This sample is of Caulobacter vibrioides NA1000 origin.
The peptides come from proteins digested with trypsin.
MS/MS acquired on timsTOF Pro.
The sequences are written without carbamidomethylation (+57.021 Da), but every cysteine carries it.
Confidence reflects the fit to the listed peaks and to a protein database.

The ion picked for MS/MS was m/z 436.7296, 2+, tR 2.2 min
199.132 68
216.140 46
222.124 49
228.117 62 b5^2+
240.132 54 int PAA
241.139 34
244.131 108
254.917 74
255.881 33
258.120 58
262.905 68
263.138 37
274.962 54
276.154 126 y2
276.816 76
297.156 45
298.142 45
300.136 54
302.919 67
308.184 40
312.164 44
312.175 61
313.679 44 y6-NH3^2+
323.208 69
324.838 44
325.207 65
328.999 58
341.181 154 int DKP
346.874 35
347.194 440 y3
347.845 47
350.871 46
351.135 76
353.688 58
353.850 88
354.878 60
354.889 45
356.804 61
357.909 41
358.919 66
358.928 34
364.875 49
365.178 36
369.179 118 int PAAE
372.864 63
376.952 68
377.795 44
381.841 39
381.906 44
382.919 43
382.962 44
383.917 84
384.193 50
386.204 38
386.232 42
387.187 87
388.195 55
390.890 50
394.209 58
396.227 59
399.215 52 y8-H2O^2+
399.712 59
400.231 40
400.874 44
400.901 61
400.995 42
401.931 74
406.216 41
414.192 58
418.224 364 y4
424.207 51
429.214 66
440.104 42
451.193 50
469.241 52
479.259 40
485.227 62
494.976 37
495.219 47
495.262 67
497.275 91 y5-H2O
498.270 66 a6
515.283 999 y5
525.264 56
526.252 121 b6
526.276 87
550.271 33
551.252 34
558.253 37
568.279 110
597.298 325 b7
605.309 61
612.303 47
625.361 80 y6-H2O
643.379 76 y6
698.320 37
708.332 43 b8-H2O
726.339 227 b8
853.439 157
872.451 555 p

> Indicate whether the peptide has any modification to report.
Modifications to report: none.

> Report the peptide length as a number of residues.
It has 9 residues.

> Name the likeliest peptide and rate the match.
GGDKPAAEK [firm]

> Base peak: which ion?
The annotation at m/z 515.283 is y5, which stands for the last 5 residues (PAAEK), charge 1+.

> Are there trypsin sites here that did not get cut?
None.

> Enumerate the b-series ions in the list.
b5, b6, b7 and b8.